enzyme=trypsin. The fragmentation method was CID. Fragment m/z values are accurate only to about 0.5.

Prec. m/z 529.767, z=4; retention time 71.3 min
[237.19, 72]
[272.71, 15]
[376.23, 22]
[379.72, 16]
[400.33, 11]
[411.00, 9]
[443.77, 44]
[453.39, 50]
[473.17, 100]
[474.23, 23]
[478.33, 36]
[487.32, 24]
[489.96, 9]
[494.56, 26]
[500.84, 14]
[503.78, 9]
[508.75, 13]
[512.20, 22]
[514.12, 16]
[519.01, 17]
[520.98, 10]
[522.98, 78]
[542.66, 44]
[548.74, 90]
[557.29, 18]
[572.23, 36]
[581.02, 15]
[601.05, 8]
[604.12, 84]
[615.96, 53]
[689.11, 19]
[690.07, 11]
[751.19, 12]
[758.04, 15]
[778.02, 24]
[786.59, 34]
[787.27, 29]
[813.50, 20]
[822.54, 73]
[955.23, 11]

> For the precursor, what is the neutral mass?
First m/z − 1.00728, then × 4: 2115.039 Da.

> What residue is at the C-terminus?
Lysine, K.

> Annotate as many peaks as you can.
473.17 = y2; 522.98 = y8++; 822.54 = b13++; 237.19 = y2++; 615.96 = y10++; 572.23 = y9++; 787.27 = b12++; 778.02 = b12-H2O++; 474.23 = y2 13C; 376.23 = y1; 813.50 = b13-H2O++; 272.71 = y3++; 751.19 = b11++

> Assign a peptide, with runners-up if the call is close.
[+229.1629]-SYDYQSVC[+57.0215]DPGAAPK[+229.1629], probability 99%

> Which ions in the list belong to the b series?
b11, b12 and b13.

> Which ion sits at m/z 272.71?
At m/z 272.71: y3++, corresponding to the last 3 residues (APK), charge 2+.

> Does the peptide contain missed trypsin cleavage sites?
Zero missed sites.

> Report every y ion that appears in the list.
y1, y2, y3, y8, y9 and y10.